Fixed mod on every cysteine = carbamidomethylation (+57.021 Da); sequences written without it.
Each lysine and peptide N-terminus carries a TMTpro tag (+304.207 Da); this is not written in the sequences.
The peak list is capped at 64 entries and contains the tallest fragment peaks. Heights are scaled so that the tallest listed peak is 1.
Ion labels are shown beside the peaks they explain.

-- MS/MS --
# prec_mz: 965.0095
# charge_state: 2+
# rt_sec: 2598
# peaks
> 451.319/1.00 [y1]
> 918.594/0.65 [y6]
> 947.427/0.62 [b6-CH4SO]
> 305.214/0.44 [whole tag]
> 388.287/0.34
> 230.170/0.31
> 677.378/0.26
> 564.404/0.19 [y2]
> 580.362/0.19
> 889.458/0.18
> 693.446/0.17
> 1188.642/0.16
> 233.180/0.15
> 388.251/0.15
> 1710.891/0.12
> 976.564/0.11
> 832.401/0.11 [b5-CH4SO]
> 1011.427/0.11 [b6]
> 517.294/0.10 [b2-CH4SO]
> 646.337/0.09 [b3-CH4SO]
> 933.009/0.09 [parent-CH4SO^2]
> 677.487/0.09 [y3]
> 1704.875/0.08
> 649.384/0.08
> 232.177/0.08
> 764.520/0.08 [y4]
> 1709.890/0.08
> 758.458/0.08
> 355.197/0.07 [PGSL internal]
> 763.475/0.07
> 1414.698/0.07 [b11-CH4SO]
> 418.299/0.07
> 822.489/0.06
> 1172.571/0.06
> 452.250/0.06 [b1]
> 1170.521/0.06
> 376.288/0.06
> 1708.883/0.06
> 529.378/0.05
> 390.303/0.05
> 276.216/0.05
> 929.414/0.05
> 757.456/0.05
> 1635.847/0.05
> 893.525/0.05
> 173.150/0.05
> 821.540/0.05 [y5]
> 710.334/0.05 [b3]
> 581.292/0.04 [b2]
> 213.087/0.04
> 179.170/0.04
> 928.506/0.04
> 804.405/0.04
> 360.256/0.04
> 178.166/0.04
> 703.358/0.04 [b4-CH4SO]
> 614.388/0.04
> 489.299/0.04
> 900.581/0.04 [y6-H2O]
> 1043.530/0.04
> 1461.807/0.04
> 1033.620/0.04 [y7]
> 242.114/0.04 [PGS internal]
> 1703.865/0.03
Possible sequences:
- M[Oxidation]EEGEDPGSLIK | near certain
PTMs: oxidation on M1; Monoisotopic mass: 1928.0058 Da; Mass error: -0.7 ppm; Matched intensity: 52%; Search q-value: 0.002; Source protein: Transmembrane protein 205 (Tmem205, A6JNV8); Location: 1-12; Precursor neutral mass: 1928.004 Da; Residues whose order the peaks leave open: G4-E5

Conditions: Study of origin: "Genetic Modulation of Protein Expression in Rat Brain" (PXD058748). Sample origin: Rattus norvegicus. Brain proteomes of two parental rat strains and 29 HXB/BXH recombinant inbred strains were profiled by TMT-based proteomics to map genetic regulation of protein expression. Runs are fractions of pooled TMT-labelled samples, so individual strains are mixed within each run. The sample: material: whole brain. Digestion was done with trypsin. Mass spectrometer: Orbitrap Fusion. Fragmentation method: HCD.